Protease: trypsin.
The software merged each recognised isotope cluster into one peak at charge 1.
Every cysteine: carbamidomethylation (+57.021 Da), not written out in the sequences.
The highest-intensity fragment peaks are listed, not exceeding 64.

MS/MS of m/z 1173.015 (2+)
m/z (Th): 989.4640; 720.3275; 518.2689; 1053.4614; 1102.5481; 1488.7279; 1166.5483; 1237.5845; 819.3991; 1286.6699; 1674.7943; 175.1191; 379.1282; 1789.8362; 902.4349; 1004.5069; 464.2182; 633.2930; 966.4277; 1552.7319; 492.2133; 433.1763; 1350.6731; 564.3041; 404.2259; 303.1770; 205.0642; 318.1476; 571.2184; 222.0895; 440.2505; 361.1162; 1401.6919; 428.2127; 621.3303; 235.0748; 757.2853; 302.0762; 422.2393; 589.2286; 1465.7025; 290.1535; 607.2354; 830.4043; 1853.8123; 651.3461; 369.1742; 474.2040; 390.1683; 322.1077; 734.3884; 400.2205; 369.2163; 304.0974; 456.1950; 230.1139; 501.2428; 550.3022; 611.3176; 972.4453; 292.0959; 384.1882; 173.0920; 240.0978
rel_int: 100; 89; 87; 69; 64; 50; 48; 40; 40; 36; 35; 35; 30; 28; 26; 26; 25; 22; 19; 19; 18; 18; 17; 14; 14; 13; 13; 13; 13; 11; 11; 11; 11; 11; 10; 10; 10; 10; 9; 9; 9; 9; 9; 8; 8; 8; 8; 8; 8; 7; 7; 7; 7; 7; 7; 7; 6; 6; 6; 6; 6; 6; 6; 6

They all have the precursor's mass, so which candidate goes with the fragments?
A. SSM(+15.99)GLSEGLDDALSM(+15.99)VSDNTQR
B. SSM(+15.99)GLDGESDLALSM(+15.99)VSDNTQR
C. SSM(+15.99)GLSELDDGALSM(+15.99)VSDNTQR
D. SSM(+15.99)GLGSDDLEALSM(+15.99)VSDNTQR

(B)

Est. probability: 0.99
Peak labels:
mz,ion
175.1191,y1
205.0642,int(M(+15.99)G)
230.1139,int(TQ)
235.0748,int(SM(+15.99))
292.0959,int(SM(+15.99)G)
303.1770,y2
304.0974,b3-H2O
318.1476,int(M(+15.99)GL)
322.1077,b3
361.1162,b4-H2O
379.1282,b4
404.2259,y3
428.2127,b5-CH4SO
433.1763,int(M(+15.99)GLD)
464.2182,a5
474.2040,b5-H2O
492.2133,b5
501.2428,y4-NH3
518.2689,y4
589.2286,b6-H2O
607.2354,b6
633.2930,y5
720.3275,y6
819.3991,y7
902.4349,y8-CH4SO
966.4277,y8
989.4640,y9-CH4SO
1053.4614,y9
1102.5481,y10-CH4SO
1166.5483,y10
1237.5845,y11
1286.6699,y12-CH4SO
1350.6731,y12
1401.6919,y13-CH4SO
1465.7025,y13
1488.7279,y14-CH4SO
1552.7319,y14
1674.7943,y16-CH4SO
1853.8123,y17